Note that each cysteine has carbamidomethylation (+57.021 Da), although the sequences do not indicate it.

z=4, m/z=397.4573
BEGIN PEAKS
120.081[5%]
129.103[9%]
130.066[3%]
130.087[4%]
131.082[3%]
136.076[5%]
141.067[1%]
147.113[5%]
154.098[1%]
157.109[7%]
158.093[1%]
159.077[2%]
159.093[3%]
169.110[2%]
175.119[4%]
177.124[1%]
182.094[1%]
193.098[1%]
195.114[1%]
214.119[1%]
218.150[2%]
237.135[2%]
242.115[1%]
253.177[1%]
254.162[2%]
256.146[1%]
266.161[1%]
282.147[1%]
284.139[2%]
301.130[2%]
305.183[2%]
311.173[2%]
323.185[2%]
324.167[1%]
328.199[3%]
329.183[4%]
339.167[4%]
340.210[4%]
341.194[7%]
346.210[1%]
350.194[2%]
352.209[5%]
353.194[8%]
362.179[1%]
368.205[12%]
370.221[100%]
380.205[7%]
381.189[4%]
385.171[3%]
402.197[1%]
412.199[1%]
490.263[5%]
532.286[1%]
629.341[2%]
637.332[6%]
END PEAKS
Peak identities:
147.113 → y1 +K
218.150 → y2 +A
346.210 → y3 +Q
532.286 → y4 +W
629.341 → y5 +P
402.197 → b4
129.103 → y1-H2O
130.087 → y1-NH3
328.199 → y3-H2O
329.183 → y3-NH3
385.171 → b4-NH3
136.076 → immonium Y
159.093 → immonium W
Top hit: KGTDYHKQPWQAK 90%
Molecular formula: C72H107N21O20; Calculated monoisotopic mass: 1585.8001 Da; Precursor error: -0.0 ppm; Bond coverage: 6 of 12; From protein: Complement factor B (CFB, P00751); Residues: 486-498; Species: Homo sapiens; Neutral mass: 1585.800 Da; Residues the ladder does not order: K1-D4, Y5-Q8

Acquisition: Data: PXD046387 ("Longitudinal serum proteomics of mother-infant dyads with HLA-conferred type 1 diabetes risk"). The biological source of the sample is Homo sapiens. Sample conditions: material: serum; clinical group: HLA-conferred type 1 diabetes risk; time: time of delivery. The digest was prepared with trypsin. Measured on Q Exactive HF (HCD).